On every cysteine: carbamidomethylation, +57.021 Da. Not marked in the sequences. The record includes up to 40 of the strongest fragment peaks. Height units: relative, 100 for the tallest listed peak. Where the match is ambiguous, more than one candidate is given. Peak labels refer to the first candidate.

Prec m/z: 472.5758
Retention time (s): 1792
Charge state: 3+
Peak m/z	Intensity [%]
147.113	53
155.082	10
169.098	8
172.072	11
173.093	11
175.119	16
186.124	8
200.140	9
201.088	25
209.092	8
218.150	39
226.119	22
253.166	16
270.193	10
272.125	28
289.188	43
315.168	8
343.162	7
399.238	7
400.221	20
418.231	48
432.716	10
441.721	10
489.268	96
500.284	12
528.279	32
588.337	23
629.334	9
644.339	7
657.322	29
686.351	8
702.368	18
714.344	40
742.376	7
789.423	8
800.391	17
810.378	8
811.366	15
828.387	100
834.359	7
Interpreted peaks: 147.113 (y1+); 172.072 (int GN); 173.093 (int AE-CO); 200.140 (y2-H2O+); 201.088 (int AE); 218.150 (y2+); 253.166 (b2-NH3+); 270.193 (b2+); 272.125 (int AEA); 289.188 (y3+); 343.162 (int AEAA); 399.238 (b3+); 400.221 (y4-H2O+); 418.231 (y4+); 489.268 (y5+); 500.284 (a4+); 528.279 (b4+); 588.337 (y6+); 657.322 (b5+); 686.351 (a6+); 714.344 (b6+); 742.376 (y8-NH3+); 800.391 (a7+); 810.378 (b7-H2O+); 811.366 (b7-NH3+); 828.387 (b7+)
Proposed peptide: IREEEGNVAEAAK (99%)
Modifications: none | Error: +0.2 ppm | From protein: Proteasome 26S non-ATPase subunit 12 (692900, Q2F5W8) | Position in protein: 155-167 | Neutral mass: 1414.706 Da | Stretches of unproven order: I1-R2

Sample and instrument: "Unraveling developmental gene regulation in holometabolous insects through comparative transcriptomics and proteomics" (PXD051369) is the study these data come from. Organism of origin: Bombyx mori. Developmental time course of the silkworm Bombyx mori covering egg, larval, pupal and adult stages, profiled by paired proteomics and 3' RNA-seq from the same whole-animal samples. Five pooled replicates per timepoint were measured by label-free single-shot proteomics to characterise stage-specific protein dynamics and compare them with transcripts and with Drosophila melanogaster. Conditions of this sample: material: whole animal; time: pupa, day 3 post-pupation; stage: pupa. The proteins underwent trypsin digestion. Data were collected with HCD fragmentation on Orbitrap Exploris 480.